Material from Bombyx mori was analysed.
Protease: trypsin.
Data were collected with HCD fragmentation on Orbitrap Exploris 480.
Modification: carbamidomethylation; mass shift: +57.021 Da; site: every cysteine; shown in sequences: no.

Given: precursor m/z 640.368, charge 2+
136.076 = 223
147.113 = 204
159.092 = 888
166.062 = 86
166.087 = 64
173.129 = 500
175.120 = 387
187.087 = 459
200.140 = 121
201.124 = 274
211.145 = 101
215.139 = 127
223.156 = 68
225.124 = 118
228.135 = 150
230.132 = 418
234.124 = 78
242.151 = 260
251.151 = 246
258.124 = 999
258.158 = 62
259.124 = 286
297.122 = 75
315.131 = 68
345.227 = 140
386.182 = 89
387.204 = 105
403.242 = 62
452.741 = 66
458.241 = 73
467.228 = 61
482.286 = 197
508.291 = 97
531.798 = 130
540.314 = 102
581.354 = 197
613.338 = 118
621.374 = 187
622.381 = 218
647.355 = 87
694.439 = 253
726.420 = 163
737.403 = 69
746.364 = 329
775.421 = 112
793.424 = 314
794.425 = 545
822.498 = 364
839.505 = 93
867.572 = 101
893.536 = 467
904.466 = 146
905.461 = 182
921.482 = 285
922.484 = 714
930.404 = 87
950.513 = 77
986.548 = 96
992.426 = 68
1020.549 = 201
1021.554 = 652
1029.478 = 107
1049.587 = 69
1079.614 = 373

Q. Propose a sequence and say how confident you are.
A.
#1 SIWAQLVHGIR (firm, 99%)

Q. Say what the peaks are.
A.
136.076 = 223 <none>
147.113 = 204 <none>
159.092 = 888 <immonium W>
166.062 = 86 <none>
166.087 = 64 <none>
173.129 = 500 <a_2>
175.120 = 387 <y_1>
187.087 = 459 <none>
200.140 = 121 <none>
201.124 = 274 <b_2>
211.145 = 101 <none>
215.139 = 127 <none>
223.156 = 68 <none>
225.124 = 118 <none>
228.135 = 150 <none>
230.132 = 418 <none>
234.124 = 78 <none>
242.151 = 260 <none>
251.151 = 246 <none>
258.124 = 999 <none>
258.158 = 62 <none>
259.124 = 286 <none>
297.122 = 75 <none>
315.131 = 68 <none>
345.227 = 140 <y_3>
386.182 = 89 <int(WAQ)>
387.204 = 105 <b_3>
403.242 = 62 <y_7-NH3++>
452.741 = 66 <none>
458.241 = 73 <b_4>
467.228 = 61 <none>
482.286 = 197 <y_4>
508.291 = 97 <none>
531.798 = 130 <y_9-NH3++>
540.314 = 102 <y_9++>
581.354 = 197 <y_5>
613.338 = 118 <none>
621.374 = 187 <none>
622.381 = 218 <none>
647.355 = 87 <none>
694.439 = 253 <y_6>
726.420 = 163 <none>
737.403 = 69 <none>
746.364 = 329 <none>
775.421 = 112 <none>
793.424 = 314 <none>
794.425 = 545 <none>
822.498 = 364 <y_7>
839.505 = 93 <none>
867.572 = 101 <none>
893.536 = 467 <y_8>
904.466 = 146 <none>
905.461 = 182 <none>
921.482 = 285 <none>
922.484 = 714 <none>
930.404 = 87 <none>
950.513 = 77 <none>
986.548 = 96 <none>
992.426 = 68 <none>
1020.549 = 201 <none>
1021.554 = 652 <none>
1029.478 = 107 <none>
1049.587 = 69 <none>
1079.614 = 373 <y_9>

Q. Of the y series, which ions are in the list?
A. y1, y3, y4, y5, y6, y7, y8 and y9.

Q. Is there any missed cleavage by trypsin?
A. The peptide contains none.

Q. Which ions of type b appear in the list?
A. b2, b3 and b4.

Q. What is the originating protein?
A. PI-PLC X domain-containing protein 1 (101743953, A0A8R2DQ90), residues 223 to 233.